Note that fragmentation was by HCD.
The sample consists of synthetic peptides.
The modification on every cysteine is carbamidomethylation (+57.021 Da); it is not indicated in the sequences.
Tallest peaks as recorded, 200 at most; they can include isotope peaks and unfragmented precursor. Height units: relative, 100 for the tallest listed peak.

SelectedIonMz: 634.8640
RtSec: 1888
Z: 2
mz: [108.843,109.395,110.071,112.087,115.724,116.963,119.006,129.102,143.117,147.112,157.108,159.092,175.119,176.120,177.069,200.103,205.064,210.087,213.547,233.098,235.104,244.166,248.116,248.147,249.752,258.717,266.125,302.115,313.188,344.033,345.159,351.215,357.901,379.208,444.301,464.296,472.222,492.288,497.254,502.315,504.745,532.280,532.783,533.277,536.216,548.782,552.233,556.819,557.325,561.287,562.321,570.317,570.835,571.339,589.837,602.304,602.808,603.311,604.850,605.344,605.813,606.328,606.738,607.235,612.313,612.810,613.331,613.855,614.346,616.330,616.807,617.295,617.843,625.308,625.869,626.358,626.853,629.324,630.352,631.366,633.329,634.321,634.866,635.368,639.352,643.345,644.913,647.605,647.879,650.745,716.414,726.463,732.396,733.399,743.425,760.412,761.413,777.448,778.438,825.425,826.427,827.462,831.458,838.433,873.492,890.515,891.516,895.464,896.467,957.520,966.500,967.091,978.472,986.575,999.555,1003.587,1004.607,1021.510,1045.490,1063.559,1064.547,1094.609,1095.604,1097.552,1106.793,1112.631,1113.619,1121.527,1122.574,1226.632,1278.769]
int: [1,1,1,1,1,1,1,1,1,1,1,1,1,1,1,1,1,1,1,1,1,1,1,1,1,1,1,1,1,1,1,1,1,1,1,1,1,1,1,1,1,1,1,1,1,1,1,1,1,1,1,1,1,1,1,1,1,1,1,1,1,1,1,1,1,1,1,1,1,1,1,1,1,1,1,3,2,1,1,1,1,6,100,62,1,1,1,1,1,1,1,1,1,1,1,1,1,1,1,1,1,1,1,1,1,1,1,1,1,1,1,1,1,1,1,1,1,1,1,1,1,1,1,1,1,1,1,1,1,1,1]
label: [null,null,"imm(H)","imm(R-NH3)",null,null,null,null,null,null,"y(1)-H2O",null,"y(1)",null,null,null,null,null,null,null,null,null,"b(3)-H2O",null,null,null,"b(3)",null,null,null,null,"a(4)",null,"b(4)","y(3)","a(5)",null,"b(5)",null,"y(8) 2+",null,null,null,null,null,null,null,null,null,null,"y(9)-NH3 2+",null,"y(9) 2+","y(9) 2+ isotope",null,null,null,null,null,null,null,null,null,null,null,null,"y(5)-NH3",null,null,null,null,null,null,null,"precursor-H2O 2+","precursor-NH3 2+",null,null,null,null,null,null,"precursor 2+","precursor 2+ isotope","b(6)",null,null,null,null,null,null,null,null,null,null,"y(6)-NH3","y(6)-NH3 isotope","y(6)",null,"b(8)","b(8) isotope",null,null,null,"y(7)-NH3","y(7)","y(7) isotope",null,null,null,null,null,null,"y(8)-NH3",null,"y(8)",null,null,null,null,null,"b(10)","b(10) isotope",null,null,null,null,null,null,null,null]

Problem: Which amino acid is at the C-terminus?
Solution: R (arginine).

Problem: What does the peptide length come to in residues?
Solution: It has 11 residues.

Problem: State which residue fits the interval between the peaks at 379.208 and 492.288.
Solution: The gap is 113.080, which matches leucine or isoleucine (L/I), residue mass 113.084.

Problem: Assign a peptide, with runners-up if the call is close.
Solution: AGHLLFGELRR - confident, 99%